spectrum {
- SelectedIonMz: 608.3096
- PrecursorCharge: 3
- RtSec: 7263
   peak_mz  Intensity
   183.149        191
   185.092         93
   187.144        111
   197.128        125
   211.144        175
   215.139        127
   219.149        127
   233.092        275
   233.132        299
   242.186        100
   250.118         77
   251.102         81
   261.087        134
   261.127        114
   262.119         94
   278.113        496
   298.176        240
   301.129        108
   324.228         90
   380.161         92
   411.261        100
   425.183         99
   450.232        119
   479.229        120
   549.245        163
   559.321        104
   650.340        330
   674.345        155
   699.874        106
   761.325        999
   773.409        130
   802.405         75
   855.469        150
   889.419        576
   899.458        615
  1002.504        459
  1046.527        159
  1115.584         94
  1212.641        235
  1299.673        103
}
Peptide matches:
1. YNFVSPIIKPDNMER	99%
PTMs: none
Intensity explained: 63%
Bond coverage: 9 of 14
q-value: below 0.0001
Species: Chlorobaculum tepidum
Neutral mass: 1821.907 Da
Interpreted peaks:
- 183.149: int. PI-CO
- 185.092: int. SP
- 211.144: int. PI
- 242.186: int. IK
- 250.118: a2
- 261.087: b2-NH3
- 262.119: int. NF
- 278.113: b2
- 298.176: int. SPI
- 324.228: int. PII
- 411.261: int. SPII
- 425.183: b3
- 549.245: y4
- 650.340: y11^2+
- 699.874: y12^2+
- 761.325: y6
- 773.409: y13^2+
- 889.419: y7
- 1002.504: y8
- 1115.584: y9
- 1212.641: y10
- 1299.673: y11
Likely interfering peptide: M[Oxidation]LTIYHFPQDEAALR, charge 3, m/z 607.64; its peaks: b2 261.127, y5 559.321, y6 674.345, y7 802.405, y8 899.458, y9 1046.527

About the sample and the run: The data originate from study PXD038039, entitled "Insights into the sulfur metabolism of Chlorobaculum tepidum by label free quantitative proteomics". Taxon: Chlorobaculum tepidum TLS. Sample conditions: material: whole cell lysate; time: 40 hours post incubation. The protease here was trypsin. Which fragmentation method? HCD.